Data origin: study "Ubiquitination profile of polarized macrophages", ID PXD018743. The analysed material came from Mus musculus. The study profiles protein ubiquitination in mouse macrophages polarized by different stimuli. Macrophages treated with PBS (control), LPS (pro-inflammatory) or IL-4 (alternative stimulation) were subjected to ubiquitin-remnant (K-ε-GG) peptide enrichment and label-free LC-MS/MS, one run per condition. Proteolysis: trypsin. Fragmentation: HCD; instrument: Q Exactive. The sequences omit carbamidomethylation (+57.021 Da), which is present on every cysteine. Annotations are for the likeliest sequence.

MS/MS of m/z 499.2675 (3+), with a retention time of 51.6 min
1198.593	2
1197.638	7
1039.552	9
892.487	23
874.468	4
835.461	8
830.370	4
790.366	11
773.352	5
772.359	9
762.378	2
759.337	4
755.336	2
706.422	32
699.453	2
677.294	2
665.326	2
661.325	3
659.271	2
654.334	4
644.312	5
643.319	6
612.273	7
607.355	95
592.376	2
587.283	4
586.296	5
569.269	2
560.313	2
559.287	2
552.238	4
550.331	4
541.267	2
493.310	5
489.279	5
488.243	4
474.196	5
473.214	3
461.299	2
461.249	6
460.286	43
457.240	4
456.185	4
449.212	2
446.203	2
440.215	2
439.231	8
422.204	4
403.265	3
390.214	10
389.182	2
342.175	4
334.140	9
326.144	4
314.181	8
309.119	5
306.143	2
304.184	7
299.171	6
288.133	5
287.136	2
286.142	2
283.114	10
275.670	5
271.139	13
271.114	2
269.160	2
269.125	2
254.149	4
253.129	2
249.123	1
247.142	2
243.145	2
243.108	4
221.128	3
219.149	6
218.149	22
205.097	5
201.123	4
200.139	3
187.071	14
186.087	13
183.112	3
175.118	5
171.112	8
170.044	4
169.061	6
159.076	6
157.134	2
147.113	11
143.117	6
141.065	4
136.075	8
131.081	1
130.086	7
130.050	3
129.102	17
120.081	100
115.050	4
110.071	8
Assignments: 147.113 [y1] | 218.149 [y2] | 460.286 [y3] | 607.355 [y4] | 304.184 [y4^2+] | 706.422 [y5] | 835.461 [y6] | 892.487 [y7] | 1039.552 [y8] | 171.112 [b2] | 299.171 [b3] | 457.240 [b5] | 661.325 [b7] | 790.366 [b8] | 129.102 [y1-H2O] | 130.086 [y1-NH3] | 200.139 [y2-H2O] | 201.123 [y2-NH3] | 874.468 [y7-H2O] | 654.334 [y11-H2O^2+] | 439.231 [b5-H2O] | 440.215 [b5-NH3] | 586.296 [b6-H2O] | 587.283 [b6-NH3] | 643.319 [b7-H2O] | 772.359 [b8-H2O] | 773.352 [b8-NH3] | 143.117 [a2] | 762.378 [a8] | 131.081 [GT-CO internal] | 141.065 [GT-H2O internal] | 159.076 [GT internal] | 169.061 [GE-H2O internal] | 186.087 [GQ internal] | 187.071 [GE internal] | 205.097 [FG internal] | 219.149 [VF-CO internal] | 221.128 [TF-CO internal] | 243.108 [GQG internal] | 247.142 [VF internal] | 249.123 [TF internal] | 269.125 [QGT-H2O internal] | 286.142 [GEV internal] | 287.136 [QGT internal] | 288.133 [GTF-H2O internal] | 306.143 [GTF internal] | 314.181 [K[+114.0429]A internal] | 334.140 [FGE internal] | 390.214 [FK[+114.0429] internal] | 461.249 [FK[+114.0429]A internal] | 489.279 [VFK[+114.0429] internal] | 560.313 [VFK[+114.0429]A internal] | 120.081 [imm(F)]
Top candidate: IGQGTFGEVFK[+114.0429]AK 99%
Mods: a diglycine remnant of ubiquitin on K11
Chemical formula: C68H106N18O20
Share of listed intensity explained: 77%
Cleavages seen: 10 of 12
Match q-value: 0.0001
Protein: Cyclin-dependent kinase 9 (Cdk9, Q99J95)
Species: Mus musculus
Residues whose order the peaks leave open: I1-G2, G4-T5